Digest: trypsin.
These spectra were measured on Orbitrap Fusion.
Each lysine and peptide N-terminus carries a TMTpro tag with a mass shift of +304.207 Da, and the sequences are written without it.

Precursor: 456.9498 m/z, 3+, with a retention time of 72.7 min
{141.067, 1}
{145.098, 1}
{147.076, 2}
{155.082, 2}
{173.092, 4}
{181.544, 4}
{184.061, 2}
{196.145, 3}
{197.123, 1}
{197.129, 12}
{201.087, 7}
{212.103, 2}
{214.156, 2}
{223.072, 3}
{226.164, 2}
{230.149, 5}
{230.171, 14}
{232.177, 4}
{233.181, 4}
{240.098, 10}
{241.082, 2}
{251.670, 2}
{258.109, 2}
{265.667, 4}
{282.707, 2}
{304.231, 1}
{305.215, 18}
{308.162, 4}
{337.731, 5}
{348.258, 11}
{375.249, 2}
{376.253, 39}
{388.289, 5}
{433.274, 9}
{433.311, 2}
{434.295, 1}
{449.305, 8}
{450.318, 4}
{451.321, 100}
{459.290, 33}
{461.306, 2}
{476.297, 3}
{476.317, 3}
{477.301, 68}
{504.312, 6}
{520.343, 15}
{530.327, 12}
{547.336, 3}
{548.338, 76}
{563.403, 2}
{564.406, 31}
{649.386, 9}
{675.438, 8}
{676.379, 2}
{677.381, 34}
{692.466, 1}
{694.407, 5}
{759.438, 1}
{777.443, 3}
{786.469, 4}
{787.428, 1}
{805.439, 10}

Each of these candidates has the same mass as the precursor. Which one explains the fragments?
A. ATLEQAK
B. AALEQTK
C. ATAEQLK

The answer is ATAEQLK, option C. Matched ions (b and y): 4 for A, 3 for B and 10 for C.

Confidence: 0.98
Labelled peaks:
m/z 451.321: y1 +K
m/z 226.164: y1^2+
m/z 564.406: y2 +L
m/z 282.707: y2^2+
m/z 692.466: y3 +Q
m/z 376.253: b1 +A
m/z 477.301: b2 +T
m/z 548.338: b3 +A
m/z 677.381: b4 +E
m/z 805.439: b5 +Q
m/z 433.311: y1-H2O
m/z 434.295: y1-NH3
m/z 675.438: y3-NH3
m/z 459.290: b2-H2O
m/z 530.327: b3-H2O
m/z 787.428: b5-H2O
m/z 348.258: a1
m/z 449.305: a2
m/z 520.343: a3
m/z 649.386: a4
m/z 777.443: a5
m/z 145.098: internal TA-CO
m/z 155.082: internal TA-H2O
m/z 173.092: internal TA
m/z 201.087: internal AE
m/z 240.098: internal EQ-H2O
m/z 258.109: internal EQ
m/z 305.215: whole tag